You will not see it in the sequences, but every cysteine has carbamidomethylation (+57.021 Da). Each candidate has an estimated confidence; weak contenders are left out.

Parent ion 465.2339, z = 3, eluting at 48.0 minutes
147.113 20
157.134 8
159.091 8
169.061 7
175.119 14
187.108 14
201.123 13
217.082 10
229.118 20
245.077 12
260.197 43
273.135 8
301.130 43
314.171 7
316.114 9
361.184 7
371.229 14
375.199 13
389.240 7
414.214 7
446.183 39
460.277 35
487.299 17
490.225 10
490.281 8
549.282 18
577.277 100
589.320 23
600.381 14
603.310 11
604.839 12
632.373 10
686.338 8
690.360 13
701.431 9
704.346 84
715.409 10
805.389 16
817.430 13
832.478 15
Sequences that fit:
  HYYLLDEAELK (90%)
Elemental formula: C65H96N14O20
Calculated monoisotopic mass: 1392.6925 Da
Precursor error: -9.1 ppm
Share of listed intensity explained: 74%
From protein: Phosphoglycerate mutase (PGMII, S8GJT7)
Taxon: Toxoplasma gondii
Precursor neutral mass: 1392.680 Da
Residues the ladder does not order: H1-Y2, Y3-L4
Labelled peaks: 147.113 (y1+) | 260.197 (y2+) | 389.240 (y3+) | 460.277 (y4+) | 589.320 (y5+) | 704.346 (y6+) | 817.430 (y7+) | 301.130 (b2+) | 577.277 (b4+) | 690.360 (b5+) | 805.389 (b6+) | 371.229 (y3-H2O+) | 686.338 (y6-H2O+) | 446.183 (b3-H2O+) | 273.135 (a2+) | 549.282 (a4+) | 201.123 (LD-CO internal) | 217.082 (DE-CO internal) | 229.118 (LD internal) | 245.077 (DE internal) | 314.171 (AEL internal) | 316.114 (DEA internal)

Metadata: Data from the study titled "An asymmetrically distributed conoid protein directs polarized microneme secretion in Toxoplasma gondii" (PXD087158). Taxon: Toxoplasma gondii ME49. Sample details: extract: streptavidin enrichment of biotinylated proteins, in-gel tryptic digest. Proteolysis was carried out with trypsin.